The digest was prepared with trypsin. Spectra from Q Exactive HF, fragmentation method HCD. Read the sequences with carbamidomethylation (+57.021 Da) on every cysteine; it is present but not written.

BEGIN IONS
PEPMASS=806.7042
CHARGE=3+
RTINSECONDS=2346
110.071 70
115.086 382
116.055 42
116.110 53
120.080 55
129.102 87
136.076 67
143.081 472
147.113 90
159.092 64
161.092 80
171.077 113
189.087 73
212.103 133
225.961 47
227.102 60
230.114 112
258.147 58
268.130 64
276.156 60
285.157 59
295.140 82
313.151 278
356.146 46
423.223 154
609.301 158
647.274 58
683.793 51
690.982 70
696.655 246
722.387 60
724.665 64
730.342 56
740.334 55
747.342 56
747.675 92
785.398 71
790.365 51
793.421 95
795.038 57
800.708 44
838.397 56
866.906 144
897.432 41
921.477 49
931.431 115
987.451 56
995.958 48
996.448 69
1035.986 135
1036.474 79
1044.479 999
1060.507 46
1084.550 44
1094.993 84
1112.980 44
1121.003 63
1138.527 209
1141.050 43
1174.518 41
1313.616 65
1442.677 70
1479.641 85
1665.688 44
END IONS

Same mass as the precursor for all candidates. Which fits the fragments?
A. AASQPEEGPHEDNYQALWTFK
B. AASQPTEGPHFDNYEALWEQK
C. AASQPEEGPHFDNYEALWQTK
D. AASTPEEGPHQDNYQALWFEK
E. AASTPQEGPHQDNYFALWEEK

Select D (AASTPEEGPHQDNYQALWFEK). b and y ions matched: 5 for A, 7 for B, 5 for C, 18 for D and 10 for E.

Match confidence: secure, 99%
Peak annotations: y17(2+) 1044.479; b2 143.081; a2 115.086; b4-H2O 313.151; y19(2+) 1138.527; y4 609.301; y3 423.223; y14(2+) 866.906; b3-H2O 212.103; y15(2+) 931.431; internal ST-H2O 171.077; b3 230.114; y6 793.421; y1 147.113; y1-H2O 129.102; y18(2+) 1094.993; internal ST-CO 161.092; internal ST 189.087; immonium H 110.071; immonium Y 136.076; y10 1313.616; immonium W 159.092; internal PE 227.102; y2 276.156; y5 722.387; y2-H2O 258.147; internal PEEGPH 647.274; y16-NH3(2+) 987.451; y13(2+) 838.397; immonium F 120.080; y7 921.477; y16(2+) 995.958; internal PEE 356.146; y8 1084.550; p-H2O(3+) 800.708